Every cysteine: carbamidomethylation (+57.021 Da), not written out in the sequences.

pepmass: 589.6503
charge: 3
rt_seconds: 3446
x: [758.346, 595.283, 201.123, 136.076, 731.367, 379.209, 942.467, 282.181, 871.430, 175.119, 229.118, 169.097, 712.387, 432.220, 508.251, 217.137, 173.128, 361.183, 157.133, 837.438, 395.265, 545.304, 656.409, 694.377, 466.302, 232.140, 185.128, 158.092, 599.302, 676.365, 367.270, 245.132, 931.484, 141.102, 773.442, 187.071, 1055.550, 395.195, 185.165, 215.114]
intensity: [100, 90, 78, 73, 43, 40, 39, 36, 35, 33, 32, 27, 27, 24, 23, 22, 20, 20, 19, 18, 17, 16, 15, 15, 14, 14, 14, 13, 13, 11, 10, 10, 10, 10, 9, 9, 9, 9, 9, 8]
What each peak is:
m/z 136.08: imm(Y)
m/z 141.10: int PA-CO
m/z 157.13: int AL-CO
m/z 158.09: y1-NH3
m/z 169.10: int PA
m/z 173.13: a2
m/z 175.12: y1
m/z 185.13: int AL
m/z 201.12: b2
m/z 215.11: y2-NH3
m/z 232.14: y2
m/z 282.18: int PAL
m/z 379.21: y3
m/z 395.27: int PALI
m/z 466.30: int PALIA
m/z 508.25: y4
m/z 595.28: y5
m/z 599.30: b6
m/z 694.38: b7-H2O
m/z 712.39: b7
m/z 758.35: y6
m/z 871.43: y7
m/z 942.47: y8
m/z 1055.55: y9
Suggested sequence: LSTEPALIALYSEFGR
Estimated probability: 0.99
PTMs: none | Elemental formula: C81H127N19O25 | Bonds covered: 11 of 15 | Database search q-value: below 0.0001 | Source protein: Ribosomal RNA large subunit methyltransferase K/L (rlmL, B6ELD3) | Taxon: Aliivibrio salmonicida | Order taken from the database: L1-S2, T3-A6
Further peaks fit a co-eluting peptide: MLFGMGSLSLGELAGER, 3+, precursor 589.96. Ions: b2 245.13, y3 361.18, y4 432.22, y5 545.30, y7 731.37, y9 931.48

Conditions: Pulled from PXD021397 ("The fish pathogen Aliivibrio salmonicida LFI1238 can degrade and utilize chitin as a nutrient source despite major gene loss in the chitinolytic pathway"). The sample material stems from Aliivibrio salmonicida LFI1238. Recorded for this sample: strain: LFI1238; medium: minimal medium with 1% beta-chitin as sole carbon source; time: mid-exponential phase. Protease for the digest: trypsin. Recorded with HCD fragmentation (instrument: Q Exactive).